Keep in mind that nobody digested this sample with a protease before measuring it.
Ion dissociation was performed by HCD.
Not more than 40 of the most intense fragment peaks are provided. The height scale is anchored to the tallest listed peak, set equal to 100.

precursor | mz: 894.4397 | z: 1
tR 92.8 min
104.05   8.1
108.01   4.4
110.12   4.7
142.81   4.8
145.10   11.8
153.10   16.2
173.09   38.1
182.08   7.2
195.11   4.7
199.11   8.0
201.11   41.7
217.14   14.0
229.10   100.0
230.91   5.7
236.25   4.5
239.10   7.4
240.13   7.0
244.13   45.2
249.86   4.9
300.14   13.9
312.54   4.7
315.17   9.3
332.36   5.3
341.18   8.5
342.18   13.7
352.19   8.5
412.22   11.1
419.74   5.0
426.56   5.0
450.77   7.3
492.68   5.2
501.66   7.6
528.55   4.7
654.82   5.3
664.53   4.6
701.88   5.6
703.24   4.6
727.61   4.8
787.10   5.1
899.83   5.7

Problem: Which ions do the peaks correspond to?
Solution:
182.08 → y1
239.10 → y2
352.19 → y3
173.09 → b2
244.13 → b3
315.17 → b4
412.22 → b5
145.10 → a2
240.13 → internal-AAP
300.14 → internal-APM
342.18 → internal-PMI
104.05 → imm(M)

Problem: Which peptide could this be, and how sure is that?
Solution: TAAAPMIGY, 0.99